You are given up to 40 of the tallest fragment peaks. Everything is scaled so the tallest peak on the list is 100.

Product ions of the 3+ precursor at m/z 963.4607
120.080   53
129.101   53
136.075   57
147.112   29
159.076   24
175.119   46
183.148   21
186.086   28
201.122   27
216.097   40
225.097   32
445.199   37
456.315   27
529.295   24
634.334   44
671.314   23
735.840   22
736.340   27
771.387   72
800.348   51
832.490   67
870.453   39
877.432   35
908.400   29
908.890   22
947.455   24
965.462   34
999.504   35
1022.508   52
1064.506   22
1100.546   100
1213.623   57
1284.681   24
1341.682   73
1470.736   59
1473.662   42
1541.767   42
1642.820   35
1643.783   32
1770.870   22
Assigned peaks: 159.076 -> b2, 175.119 -> y1, 186.086 -> int NA, 216.097 -> int TN, 225.097 -> int HS, 445.199 -> b5, 634.334 -> y5, 771.387 -> y6, 870.453 -> y7, 877.432 -> y16-NH3²⁺, 999.504 -> y8, 1022.508 -> y19²⁺, 1100.546 -> y9, 1213.623 -> y10, 1284.681 -> y11, 1341.682 -> y12, 1470.736 -> y13, 1541.767 -> y14, 1642.820 -> y15, 1770.870 -> y16
Peptide: ASTNAEDGVSSVQTAEGALTEVHSMLQR (0.99)
Calculated mass: 2887.3618 Da | Precursor error: -0.5 ppm | Explained intensity: 57% | Cleavages seen: 16 of 27 | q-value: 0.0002

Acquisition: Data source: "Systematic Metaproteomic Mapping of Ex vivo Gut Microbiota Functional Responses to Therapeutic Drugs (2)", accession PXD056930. The sample: organism: human gut metagenome; material: feces (ex vivo cultured gut microbiota). Digestion enzyme: trypsin. Peptides were fragmented with HCD and the spectra were recorded on Orbitrap Exploris 480.